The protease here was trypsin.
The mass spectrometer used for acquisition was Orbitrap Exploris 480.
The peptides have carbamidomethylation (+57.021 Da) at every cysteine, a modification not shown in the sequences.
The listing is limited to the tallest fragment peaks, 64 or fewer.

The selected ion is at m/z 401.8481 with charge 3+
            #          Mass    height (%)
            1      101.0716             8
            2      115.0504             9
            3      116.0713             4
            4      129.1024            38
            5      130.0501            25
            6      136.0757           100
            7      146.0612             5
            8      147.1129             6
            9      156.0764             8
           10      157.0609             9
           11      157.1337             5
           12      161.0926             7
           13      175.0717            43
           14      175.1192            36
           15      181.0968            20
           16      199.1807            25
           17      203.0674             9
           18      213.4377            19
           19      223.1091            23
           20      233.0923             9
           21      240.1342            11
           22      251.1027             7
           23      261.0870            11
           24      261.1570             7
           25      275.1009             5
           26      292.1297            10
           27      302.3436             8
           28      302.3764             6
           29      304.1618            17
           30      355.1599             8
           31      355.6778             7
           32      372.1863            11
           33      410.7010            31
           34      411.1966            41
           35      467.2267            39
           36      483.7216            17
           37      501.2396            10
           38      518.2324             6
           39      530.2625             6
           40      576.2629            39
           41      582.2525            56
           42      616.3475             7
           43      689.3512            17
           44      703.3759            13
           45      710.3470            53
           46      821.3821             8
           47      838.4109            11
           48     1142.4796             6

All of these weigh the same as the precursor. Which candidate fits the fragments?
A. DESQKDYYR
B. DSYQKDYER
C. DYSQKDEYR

B. Count of matched b and y ions: 2 for A, 9 for B and 6 for C.

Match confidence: high
Assignments:
m/z 101.0716: imm. Q
m/z 136.0757: imm. Y
m/z 175.0717: a2
m/z 175.1192: y1
m/z 203.0674: b2
m/z 223.1091: int. SY-CO
m/z 233.0923: int. SY-H2O
m/z 251.1027: int. SY
m/z 292.1297: int. YQ
m/z 304.1618: y2
m/z 355.6778: y5^2
m/z 372.1863: int. QKD
m/z 410.7010: y6-H2O^2
m/z 411.1966: y6-NH3^2
m/z 467.2267: y3
m/z 501.2396: y7^2
m/z 582.2525: y4
m/z 710.3470: y5
m/z 821.3821: y6-NH3
m/z 838.4109: y6